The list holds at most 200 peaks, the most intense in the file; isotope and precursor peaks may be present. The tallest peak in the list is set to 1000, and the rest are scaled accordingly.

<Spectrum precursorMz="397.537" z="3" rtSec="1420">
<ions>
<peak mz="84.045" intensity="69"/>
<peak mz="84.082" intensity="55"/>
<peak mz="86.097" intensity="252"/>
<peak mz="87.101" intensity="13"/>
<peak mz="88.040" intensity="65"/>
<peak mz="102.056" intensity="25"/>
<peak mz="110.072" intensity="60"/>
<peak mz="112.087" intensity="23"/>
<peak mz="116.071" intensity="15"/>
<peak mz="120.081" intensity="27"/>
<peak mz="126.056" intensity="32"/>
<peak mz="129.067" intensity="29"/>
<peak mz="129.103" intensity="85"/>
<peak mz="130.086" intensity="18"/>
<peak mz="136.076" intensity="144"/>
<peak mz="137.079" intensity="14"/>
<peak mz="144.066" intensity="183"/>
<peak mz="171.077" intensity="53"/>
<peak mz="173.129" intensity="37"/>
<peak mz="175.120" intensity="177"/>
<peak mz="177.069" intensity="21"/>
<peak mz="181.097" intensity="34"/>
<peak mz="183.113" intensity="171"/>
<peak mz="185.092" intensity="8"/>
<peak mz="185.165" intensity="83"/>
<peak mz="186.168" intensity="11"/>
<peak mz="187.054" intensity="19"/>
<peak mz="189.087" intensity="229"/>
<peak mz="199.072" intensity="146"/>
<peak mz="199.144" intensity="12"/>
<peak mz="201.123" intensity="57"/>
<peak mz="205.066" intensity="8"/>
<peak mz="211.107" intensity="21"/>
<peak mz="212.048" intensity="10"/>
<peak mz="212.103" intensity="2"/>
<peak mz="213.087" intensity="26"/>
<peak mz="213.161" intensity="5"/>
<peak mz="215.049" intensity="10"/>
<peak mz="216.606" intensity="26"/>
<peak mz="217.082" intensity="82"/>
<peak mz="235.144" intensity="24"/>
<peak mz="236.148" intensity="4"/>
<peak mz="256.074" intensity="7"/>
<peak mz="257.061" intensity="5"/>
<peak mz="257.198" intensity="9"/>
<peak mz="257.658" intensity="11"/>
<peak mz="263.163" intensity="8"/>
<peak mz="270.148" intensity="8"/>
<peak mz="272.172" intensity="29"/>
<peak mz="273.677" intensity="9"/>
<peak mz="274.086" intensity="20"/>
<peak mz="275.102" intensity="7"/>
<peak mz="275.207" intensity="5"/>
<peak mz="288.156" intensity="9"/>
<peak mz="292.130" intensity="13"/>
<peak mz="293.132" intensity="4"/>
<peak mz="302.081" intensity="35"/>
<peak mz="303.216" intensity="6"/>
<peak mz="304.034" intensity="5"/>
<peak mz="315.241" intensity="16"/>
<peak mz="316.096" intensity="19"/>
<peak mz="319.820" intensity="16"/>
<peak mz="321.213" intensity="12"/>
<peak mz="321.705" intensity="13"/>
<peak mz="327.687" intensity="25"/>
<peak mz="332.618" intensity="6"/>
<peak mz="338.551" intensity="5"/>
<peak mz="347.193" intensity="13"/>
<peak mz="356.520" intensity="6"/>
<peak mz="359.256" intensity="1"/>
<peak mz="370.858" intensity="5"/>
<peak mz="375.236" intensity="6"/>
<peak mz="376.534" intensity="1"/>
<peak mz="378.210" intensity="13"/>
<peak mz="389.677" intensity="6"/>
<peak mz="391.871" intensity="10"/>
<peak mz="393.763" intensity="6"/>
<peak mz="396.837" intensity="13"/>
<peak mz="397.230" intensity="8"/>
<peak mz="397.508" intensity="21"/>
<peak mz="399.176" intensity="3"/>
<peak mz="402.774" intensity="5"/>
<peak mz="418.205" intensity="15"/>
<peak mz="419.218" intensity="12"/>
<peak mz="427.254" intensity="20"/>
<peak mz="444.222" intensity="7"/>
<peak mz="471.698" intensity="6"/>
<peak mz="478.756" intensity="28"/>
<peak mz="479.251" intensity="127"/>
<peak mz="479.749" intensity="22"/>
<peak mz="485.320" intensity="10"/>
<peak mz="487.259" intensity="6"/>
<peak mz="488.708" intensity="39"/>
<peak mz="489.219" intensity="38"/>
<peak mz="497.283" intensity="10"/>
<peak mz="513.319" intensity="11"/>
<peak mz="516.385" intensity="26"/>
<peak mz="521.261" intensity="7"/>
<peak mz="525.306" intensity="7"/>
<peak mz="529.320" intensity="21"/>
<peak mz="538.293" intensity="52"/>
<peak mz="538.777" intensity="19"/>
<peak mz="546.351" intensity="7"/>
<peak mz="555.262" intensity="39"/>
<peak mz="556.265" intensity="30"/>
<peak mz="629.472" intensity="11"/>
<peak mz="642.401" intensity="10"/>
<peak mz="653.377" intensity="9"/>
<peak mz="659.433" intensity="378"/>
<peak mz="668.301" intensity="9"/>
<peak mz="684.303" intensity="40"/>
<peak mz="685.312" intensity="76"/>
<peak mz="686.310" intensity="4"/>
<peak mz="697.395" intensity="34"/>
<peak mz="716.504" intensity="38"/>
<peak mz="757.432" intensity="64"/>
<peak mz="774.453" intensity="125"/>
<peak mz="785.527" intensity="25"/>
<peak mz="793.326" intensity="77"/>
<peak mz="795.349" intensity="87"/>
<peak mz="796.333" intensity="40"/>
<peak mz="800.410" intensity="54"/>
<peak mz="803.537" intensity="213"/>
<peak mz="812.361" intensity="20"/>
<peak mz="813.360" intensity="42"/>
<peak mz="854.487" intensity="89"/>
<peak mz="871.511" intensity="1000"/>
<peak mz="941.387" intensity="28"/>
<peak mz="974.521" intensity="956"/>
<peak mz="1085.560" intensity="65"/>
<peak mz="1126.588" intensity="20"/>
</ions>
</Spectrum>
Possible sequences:
#1 DTCPDISRKR | 99%
PTMs: none
Theoretical neutral mass: 1189.5874 Da
Intensity explained: 64%
Bonds covered: 8 of 9
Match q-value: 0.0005
Protein match: Forkhead box protein J2 (FOXJ2, Q9P0K8)
Protein's organism: Homo sapiens
Precursor neutral mass: 1189.589 Da
Ions assigned: 84.082: imm(K-NH3), 86.097: imm(L/I), 87.101: imm(L/I) M+1, 88.040: a1, 112.087: imm(R-NH3), 173.129: internal IS-CO, 175.120: y1, 177.069: internal TC-CO, 183.113: internal IS-H2O, 185.092: internal PD-CO, 187.054: internal TC-H2O, 189.087: a2, 199.072: b2-H2O, 201.123: internal IS, 205.066: internal TC, 213.087: internal PD, 217.082: b2, 273.677: y4++, 302.081: b3-H2O, 303.216: y2, 316.096: internal CPD, 321.213: y5-H2O++, 321.705: y5-NH3++, 427.254: y7-H2O++, 478.756: y8-H2O++, 479.251: y8-NH3++, 479.749: y8-NH3++ M+1, 485.320: internal ISRK, 529.320: y4-NH3, 538.293: y9++, 546.351: y4, 642.401: y5-NH3, 659.433: y5, 757.432: y6-NH3, 774.453: y6, 854.487: y7-NH3, 871.511: y7, 974.521: y8

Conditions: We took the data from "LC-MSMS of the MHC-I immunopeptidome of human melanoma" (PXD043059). The specimen is from Homo sapiens. Sample conditions: extract: MHC class I immunoprecipitated peptides. Was there a digestion step? No, the peptides were measured without protease treatment. The instrument used was orbitrap.